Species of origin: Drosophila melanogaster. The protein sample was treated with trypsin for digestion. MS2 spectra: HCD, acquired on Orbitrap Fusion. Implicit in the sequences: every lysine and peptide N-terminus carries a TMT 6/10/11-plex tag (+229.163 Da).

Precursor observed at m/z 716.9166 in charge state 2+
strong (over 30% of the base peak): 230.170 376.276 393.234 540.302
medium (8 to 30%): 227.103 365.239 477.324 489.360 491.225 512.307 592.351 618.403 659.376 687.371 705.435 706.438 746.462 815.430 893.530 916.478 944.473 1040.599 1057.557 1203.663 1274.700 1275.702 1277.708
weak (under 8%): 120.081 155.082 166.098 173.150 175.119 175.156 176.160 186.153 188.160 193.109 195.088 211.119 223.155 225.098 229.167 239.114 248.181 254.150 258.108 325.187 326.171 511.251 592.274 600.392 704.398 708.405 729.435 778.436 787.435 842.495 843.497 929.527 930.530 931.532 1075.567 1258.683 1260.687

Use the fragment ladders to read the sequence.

A precursor at m/z 716.9166 with charge 2+ means a neutral mass of 1431.819 Da.

In the y series, reading runs from the C-terminus and begins at water plus a proton (19.018):
y1 376.276: +357.258 = K(+229.16)
y2 489.360: +113.084 = L/I
y3 618.403: +129.043 = E
y4 746.462: +128.059 = Q
y5 893.530: +147.068 = F
y6 1040.599: +147.069 = F
Between the last y ion and the whole peptide (MH+): 392.23 = Y with the terminal +229.16

Reading the b ions from the N-terminus, with a proton (1.007) as the start:
b1 393.234: +392.227 = Y with the terminal +229.16
b2 540.302: +147.068 = F
b3 687.371: +147.069 = F
b4 815.430: +128.059 = Q
b5 944.473: +129.043 = E
b6 1057.557: +113.084 = L/I
MH+ minus water minus the last b ion: 357.26 = K(+229.16)

Match: YFFQELK, calculated mass 1431.817 Da. The steps do not tell L from I, so the letters chosen there are not shown by the ladders.

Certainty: high, 99%
Annotation: 120.081 = imm. F | 230.170 = tag ion | 258.108 = int. QE | 365.239 = a(1) | 376.276 = y(1) | 393.234 = b(1) | 489.360 = y(2) | 512.307 = a(2) | 540.302 = b(2) | 600.392 = y(3)-H2O | 618.403 = y(3) | 659.376 = a(3) | 687.371 = b(3) | 708.405 = prec-NH3(2+) | 729.435 = y(4)-NH3 | 746.462 = y(4) | 787.435 = a(4) | 815.430 = b(4) | 893.530 = y(5) | 916.478 = a(5) | 944.473 = b(5) | 1040.599 = y(6) | 1057.557 = b(6)